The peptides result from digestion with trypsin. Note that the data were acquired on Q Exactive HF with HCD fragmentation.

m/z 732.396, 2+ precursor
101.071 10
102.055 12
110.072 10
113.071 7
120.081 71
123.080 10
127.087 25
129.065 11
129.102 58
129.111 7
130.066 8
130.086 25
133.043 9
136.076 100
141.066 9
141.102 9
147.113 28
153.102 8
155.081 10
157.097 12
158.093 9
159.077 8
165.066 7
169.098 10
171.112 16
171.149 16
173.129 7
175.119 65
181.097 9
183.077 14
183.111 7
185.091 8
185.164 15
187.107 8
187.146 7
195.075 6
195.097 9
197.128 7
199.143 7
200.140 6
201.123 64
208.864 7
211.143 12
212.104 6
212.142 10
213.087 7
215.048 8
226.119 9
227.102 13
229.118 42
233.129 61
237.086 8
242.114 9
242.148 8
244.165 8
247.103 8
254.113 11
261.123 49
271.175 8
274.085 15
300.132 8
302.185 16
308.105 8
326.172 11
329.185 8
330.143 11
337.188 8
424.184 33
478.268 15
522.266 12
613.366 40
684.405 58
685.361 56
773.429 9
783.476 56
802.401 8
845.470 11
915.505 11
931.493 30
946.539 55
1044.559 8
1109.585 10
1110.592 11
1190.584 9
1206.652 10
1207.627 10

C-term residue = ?
It is arginine (R).

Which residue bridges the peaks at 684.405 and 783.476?
Spacing 99.071 -> valine (V), residue mass 99.068.

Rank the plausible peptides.
VGTPYYVAPEVLR (near certain, 99%)

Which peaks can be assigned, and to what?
{"immonium Y": 136.08, "y1": 175.12, "a2": 129.10, "y6": 684.41, "y7": 783.48, "y8": 946.54, "y5": 613.37, "internal PYY": 424.18, "b2": 157.10, "immonium E": 102.06, "internal PEV": 326.17, "y9 isotope": 1110.59, "y9": 1109.59, "y10": 1206.65, "y1-NH3": 158.09, "y2-NH3": 271.18, "b4-H2O": 337.19}

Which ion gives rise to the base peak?
m/z 136.076 is assigned as immonium Y, that is, the immonium ion of tyrosine.